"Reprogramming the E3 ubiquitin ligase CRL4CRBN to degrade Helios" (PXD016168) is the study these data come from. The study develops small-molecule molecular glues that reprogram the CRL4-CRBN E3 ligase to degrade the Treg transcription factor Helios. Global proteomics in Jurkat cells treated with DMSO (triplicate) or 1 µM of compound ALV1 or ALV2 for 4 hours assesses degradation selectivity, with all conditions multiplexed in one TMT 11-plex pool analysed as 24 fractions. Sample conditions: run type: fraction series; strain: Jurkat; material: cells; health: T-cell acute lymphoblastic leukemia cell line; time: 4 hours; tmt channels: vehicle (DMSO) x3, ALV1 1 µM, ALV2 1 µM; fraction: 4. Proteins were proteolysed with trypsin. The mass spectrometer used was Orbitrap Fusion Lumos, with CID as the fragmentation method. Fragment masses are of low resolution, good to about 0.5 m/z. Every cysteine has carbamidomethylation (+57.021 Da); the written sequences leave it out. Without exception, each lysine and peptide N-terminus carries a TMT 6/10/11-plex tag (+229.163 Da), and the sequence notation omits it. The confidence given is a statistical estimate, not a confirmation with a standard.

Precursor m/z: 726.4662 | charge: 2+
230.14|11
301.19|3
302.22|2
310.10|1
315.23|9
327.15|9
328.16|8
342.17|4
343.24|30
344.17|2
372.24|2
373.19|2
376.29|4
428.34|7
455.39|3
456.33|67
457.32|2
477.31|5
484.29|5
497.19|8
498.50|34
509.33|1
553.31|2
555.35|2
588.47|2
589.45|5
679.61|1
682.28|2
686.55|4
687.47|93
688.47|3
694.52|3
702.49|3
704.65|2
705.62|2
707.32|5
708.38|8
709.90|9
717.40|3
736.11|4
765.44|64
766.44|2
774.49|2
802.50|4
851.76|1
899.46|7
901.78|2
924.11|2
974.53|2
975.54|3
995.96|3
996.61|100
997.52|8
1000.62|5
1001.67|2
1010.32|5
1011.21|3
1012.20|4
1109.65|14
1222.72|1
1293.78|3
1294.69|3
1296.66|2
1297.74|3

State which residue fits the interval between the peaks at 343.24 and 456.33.
A difference of 113.09 is observed; it matches leucine or isoleucine (L/I), residue mass 113.08.

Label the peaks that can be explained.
{"315.23": "a(1)", "343.24": "b(1)", "376.29": "y(1)", "428.34": "a(2)", "456.33": "b(2)", "457.32": "b(2) 13C", "477.31": "y(2)", "498.50": "y(7)++", "553.31": "b(3)", "687.47": "y(4)", "688.47": "y(4) 13C", "765.44": "b(5)", "766.44": "b(5) 13C", "802.50": "y(5)", "899.46": "y(6)", "975.54": "b(7)", "996.61": "y(7)", "997.52": "y(7) 13C", "1109.65": "y(8)"}

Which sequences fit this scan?
IIPPDPITK
Probability correct: 0.99

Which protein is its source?
Mediator of RNA polymerase II transcription subunit 14 (MED14, O60244), residues 177 to 185.

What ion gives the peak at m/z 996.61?
m/z 996.61 is assigned as y(7), that is, the last 7 residues (PPDPITK), charge 1+.